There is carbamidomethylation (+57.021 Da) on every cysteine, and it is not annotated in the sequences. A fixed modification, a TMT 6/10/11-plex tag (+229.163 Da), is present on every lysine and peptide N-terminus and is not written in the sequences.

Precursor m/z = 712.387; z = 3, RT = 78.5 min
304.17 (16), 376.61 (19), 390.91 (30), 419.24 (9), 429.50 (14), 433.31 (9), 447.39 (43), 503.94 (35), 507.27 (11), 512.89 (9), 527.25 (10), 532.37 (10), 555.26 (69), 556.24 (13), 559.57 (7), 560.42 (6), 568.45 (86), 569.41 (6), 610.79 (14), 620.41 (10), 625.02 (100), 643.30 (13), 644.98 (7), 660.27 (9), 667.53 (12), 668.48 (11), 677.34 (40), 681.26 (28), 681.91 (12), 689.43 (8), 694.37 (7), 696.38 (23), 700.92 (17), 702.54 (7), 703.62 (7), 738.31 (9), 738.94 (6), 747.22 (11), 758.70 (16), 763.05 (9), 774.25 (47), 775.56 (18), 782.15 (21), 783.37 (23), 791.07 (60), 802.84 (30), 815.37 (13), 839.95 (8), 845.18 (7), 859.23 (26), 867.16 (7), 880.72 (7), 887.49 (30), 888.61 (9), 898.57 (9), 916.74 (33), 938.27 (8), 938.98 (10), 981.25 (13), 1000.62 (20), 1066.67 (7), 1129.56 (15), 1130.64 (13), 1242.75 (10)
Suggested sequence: GMHPQLLELLNQLDER (0.99)
Mods: only the fixed ones; Elemental formula: C90[13C]4H156N25[15N]O28S; Monoisotopic mass: 2134.1408 Da; Organism: Homo sapiens; Observed mass: 2134.139 Da
Labelled peaks: y(2) 304.17 | b(5)^2 390.91 | y(3) 419.24 | b(6)^2 447.39 | b(7)^2 503.94 | a(3) 527.25 | y(4) 532.37 | b(3) 555.26 | b(3) 13C 556.24 | b(8)^2 568.45 | b(9)^2 625.02 | y(5)-17 643.30 | y(5) 660.27 | b(10)^2 681.26 | b(11)^2 738.31 | y(6) 774.25 | y(13)^2 791.07 | b(13)^2 859.23 | y(7) 887.49 | y(7) 13C 888.61 | b(14)^2 916.74 | b(15)^2 981.25 | y(8) 1000.62 | y(9) 1129.56 | y(9) 13C 1130.64 | y(10) 1242.75

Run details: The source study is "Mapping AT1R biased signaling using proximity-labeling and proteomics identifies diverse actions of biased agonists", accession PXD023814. In terms of species, the sample is from Homo sapiens. Recorded for this sample: material: cells (streptavidin-enriched proximity-labeled proteins); genotype: doxycycline-inducible AT1R-APEX overexpression; extract: biotin-streptavidin enrichment; method: TMT multiplexed labeling, Orbitrap. Proteins were cut into peptides with trypsin. Fragmentation was carried out by CID. MS2 resolution: low (0.5 m/z tolerance).